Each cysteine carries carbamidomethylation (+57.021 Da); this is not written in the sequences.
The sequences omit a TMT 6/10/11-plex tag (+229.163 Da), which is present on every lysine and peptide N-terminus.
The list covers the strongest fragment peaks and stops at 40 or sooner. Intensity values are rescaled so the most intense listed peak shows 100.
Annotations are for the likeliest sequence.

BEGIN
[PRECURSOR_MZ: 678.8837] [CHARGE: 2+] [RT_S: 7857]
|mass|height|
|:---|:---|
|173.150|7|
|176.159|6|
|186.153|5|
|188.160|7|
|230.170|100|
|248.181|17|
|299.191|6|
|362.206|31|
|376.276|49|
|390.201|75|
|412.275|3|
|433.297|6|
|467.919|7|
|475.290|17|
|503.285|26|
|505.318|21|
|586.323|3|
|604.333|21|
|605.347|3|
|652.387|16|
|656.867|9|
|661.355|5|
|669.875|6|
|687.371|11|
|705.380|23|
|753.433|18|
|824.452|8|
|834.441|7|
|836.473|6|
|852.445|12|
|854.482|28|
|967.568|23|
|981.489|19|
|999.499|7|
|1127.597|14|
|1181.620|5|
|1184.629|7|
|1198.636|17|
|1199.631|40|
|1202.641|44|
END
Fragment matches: 376.28: y1, 505.32: y2, 652.39: y3, 753.43: y4, 854.48: y5, 967.57: y6, 390.20: b1, 503.29: b2, 604.33: b3, 705.38: b4, 852.45: b5, 981.49: b6, 836.47: y5-H2O, 586.32: b3-H2O, 687.37: b4-H2O, 834.44: b5-H2O, 362.21: a1, 475.29: a2, 824.45: a5, 669.88: prec-H2O++, 230.17: intact tag
Interpretation: CITTFEK (confident)
PTMs: only the fixed ones
Molecular formula: C55[13C]8H103N11[15N]2O17S
Error: +0.3 ppm
Matched intensity: 71%
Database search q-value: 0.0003
Source protein: Cleavage stimulation factor subunit 1 (CSTF1, Q05048)
Protein positions: 296-302
Taxon: Homo sapiens
Order not shown by the fragments: none

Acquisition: The sample was sourced from Homo sapiens. Recorded for this sample: material: lung tissue; clinical group: never-smoker lung adenocarcinoma without EGFR or ALK alteration; extract: tryptic peptides, high-pH reversed-phase fraction, global proteome; fraction: 8. Enzyme: trypsin. The fragmentation method was HCD, and the measurements were made on Q Exactive.